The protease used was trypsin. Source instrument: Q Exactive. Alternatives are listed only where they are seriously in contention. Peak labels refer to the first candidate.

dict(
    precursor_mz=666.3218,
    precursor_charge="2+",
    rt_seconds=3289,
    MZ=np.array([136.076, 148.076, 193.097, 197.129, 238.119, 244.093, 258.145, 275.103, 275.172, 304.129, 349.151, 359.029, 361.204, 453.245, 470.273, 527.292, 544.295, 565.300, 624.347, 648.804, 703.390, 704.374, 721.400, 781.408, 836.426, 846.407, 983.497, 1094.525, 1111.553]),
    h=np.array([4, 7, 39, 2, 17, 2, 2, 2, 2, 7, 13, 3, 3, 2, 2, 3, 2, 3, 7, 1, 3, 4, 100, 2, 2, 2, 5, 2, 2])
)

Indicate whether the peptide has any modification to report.
Yes, the peptide carries carbamidomethylation on the N-terminus.

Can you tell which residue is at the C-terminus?
Arginine [R].

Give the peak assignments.
y4 = 470.273; y5 +G = 527.292; y6 +P = 624.347; y7 +P = 721.400; y7++ = 361.204; y8 +D = 836.426; y9 +F = 983.497; y10 +Q = 1111.553; b2 +[+57.0215]-YQ = 349.151; y4-NH3 = 453.245; y7-H2O = 703.390; y7-NH3 = 704.374; y10-NH3 = 1094.525; a1 = 193.097; imm Y = 136.076

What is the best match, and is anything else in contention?
* [+57.0215]-YQFDPPGPPTR | 90%

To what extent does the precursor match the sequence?
m/z calculated: 666.3226. Resulting error: -1.2 ppm.

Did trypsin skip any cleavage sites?
None were missed.